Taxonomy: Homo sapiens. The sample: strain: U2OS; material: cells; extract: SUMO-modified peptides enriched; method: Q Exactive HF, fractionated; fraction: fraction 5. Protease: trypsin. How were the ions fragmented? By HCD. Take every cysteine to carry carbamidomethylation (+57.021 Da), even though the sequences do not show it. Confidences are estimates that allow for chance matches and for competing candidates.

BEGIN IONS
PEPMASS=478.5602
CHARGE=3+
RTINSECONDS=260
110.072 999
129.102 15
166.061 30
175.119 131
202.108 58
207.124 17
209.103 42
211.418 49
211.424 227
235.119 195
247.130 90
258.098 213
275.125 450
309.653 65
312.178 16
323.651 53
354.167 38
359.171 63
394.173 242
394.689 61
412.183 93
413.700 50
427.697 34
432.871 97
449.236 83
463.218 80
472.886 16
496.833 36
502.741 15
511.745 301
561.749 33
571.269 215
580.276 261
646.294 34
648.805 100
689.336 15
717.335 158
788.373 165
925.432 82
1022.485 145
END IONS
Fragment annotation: 175.119 is y1; 312.178 is y2; 449.236 is y3; 580.276 is y4; 788.373 is y6; 394.689 is y6++; 925.432 is y7; 463.218 is y7++; 1022.485 is y8; 511.745 is y8++; 648.805 is y10++; 432.871 is y10+++; 275.125 is b2; 412.183 is b3; 646.294 is b5; 323.651 is b5++; 717.335 is b6; 359.171 is b6++; 427.697 is b7++; 561.749 is b9++; 394.173 is b3-H2O; 247.130 is a2; 689.336 is a6; 472.886 is precursor-NH3+++; 207.124 is int. HP-CO; 209.103 is int. HA; 235.119 is int. HP; 110.072 is imm H
Rank 1: HHHPHAHMHHR
Match probability: 99%
Mods: none; Monoisotopic mass: 1432.6544 Da; Precursor mass error: +3.0 ppm; Protein: Transcription cofactor vestigial-like protein 3 (VGLL3, A8MV65); Residues: 229-239; Measured neutral mass: 1432.659 Da; Order not fixed by the main ion series: none